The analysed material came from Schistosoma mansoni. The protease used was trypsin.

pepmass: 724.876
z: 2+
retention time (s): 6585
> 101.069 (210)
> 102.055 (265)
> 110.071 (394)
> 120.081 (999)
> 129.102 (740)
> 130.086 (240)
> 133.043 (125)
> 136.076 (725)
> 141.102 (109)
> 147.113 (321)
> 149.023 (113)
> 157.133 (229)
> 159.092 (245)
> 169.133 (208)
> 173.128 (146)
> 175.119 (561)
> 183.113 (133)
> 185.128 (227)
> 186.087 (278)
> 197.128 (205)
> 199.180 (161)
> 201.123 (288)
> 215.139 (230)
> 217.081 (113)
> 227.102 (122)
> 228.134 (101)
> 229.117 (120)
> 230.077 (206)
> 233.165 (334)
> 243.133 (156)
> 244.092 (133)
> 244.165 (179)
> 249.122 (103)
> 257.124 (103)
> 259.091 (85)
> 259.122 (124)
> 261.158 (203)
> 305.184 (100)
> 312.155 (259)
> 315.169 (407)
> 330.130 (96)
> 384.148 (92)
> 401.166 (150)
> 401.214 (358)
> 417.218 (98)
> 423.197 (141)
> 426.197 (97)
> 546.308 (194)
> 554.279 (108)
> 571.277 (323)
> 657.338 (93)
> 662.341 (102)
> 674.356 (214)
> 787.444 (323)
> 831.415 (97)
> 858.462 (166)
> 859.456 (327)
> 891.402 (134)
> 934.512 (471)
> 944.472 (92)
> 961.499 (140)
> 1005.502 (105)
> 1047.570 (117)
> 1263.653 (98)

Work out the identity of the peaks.
120.081  imm. F
175.119  y1
186.087  b2
315.169  internal NSL
384.148  b4-H2O
546.308  y5
657.338  y6-NH3
674.356  y6
787.444  y7
934.512  y8
1263.653  y11

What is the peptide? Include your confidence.
- NADTLFLQNSLGR: confident

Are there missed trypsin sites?
No missed sites.